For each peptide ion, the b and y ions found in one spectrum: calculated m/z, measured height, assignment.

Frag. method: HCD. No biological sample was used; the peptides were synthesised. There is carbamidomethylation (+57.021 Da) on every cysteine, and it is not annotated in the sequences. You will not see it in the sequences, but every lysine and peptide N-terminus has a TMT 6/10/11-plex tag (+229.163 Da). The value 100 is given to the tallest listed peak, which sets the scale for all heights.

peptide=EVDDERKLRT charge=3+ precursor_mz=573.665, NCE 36
(359.213,8) b1
(373.758,1) y4(2+)
(389.251,1) y3
(451.809,8) y5(2+)
(458.281,4) b2
(487.243,1) b6(2+)
(516.330,100) y6(2+)
(573.308,47) b3
(573.843,29) y7(2+)
(680.891,3) y9(2+)
(688.335,73) b4
(722.414,3) b8(2+)
(746.509,1) y4
(817.378,2) b5

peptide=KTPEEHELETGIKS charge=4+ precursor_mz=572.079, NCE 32
(106.050,1) y1
(294.218,1) b1(2+)
(344.742,3) b2(2+)
(367.734,2) y5(2+)
(394.229,43) b6(3+)
(437.243,100) b7(3+)
(457.789,12) b4(2+)
(463.308,56) y2
(474.938,36) b8(3+)
(517.952,43) b9(3+)
(522.310,50) b5(2+)
(551.635,11) b10(3+)
(570.642,12) b11(3+)
(576.392,12) y3
(590.840,47) b6(2+)
(633.413,34) y4
(655.361,46) b7(2+)
(711.903,10) b8(2+)
(734.461,32) y5
(776.425,11) b9(2+)
(826.948,1) b10(2+)
(855.459,4) b11(2+)
(863.504,15) y6
(976.588,6) y7
(1043.614,2) b5

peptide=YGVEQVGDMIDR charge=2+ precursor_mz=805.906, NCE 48
(175.119,100) y1
(290.146,9) y2
(393.234,27) b1
(403.230,4) y3
(450.255,44) b2
(534.270,36) y4
(549.323,32) b3
(649.297,3) y5
(678.366,32) b4
(706.319,4) y6
(805.387,2) y7
(806.425,17) b5
(905.493,2) b6
(933.446,2) y8
(962.514,1) b7
(1077.541,9) b8

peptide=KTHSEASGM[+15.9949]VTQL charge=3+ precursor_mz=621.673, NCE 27
(132.102,4) y1
(260.160,21) y2
(361.208,15) y3
(521.308,5) b5(2+)
(556.827,6) b6(2+)
(600.343,14) b7(2+)
(628.854,14) b8(2+)
(702.371,100) b9(2+)
(751.906,95) b10(2+)
(802.429,61) b11(2+)
(866.459,10) b12(2+)

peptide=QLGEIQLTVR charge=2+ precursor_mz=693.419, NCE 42
(175.119,96) y1
(274.187,15) y2
(358.229,86) b1
(375.235,11) y3
(471.313,25) b2
(488.319,9) y4
(528.334,20) b3
(616.378,8) y5
(657.377,100) b4
(729.462,19) y6
(770.461,35) b5
(858.504,3) y7
(898.520,29) b6
(915.526,18) y8
(1011.604,5) b7
(1028.610,18) y9
(1112.651,2) b8